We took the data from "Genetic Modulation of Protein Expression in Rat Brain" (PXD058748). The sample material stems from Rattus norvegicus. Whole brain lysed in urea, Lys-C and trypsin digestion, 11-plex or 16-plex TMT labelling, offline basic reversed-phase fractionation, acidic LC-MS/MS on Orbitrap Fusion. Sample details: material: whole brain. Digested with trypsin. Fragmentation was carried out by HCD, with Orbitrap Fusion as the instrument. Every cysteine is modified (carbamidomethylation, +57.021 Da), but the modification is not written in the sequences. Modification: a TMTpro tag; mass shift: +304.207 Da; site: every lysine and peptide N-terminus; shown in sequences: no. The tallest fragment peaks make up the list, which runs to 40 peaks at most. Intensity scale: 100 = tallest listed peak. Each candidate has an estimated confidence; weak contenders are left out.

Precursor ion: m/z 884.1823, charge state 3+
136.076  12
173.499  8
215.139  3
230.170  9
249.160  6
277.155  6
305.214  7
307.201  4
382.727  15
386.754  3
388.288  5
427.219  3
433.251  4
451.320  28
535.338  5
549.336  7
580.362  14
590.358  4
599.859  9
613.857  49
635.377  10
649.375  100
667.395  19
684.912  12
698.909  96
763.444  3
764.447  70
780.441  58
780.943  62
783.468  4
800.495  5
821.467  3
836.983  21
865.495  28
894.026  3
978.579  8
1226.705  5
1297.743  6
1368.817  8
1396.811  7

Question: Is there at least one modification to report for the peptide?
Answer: No modification to report.

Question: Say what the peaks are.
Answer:
* 451.320 = y1 +K
* 580.362 = y2 +E
* 667.395 = y3 +S
* 764.447 = y4 +P
* 382.727 = y4++
* 865.495 = y5 +T
* 433.251 = y5++
* 978.579 = y6 +I
* 590.358 = b2 +RE
* 800.495 = b4 +PL
* 549.336 = b7++ +PSL
* 1226.705 = b8 +E
* 613.857 = b8++
* 1297.743 = b9 +A
* 649.375 = b9++
* 1396.811 = b10 +V
* 698.909 = b10++
* 780.441 = b11++ +Y
* 836.983 = b12++ +L
* 783.468 = b4-NH3
* 1368.817 = a10
* 215.139 = internal IT
* 249.160 = internal YL-CO
* 277.155 = internal YL
* 427.219 = internal PSLE
* 136.076 = Y immonium
* 305.214 = cleaved tag
* 780.943 = b11++ isotope

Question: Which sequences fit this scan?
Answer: REPLPSLEAVYLITPSEK (confident)

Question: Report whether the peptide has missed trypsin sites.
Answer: 1 missed, following R1.

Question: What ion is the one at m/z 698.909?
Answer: m/z: 698.909 | Ion: b10++ | Description: the first 10 residues (REPLPSLEAV), charge 2+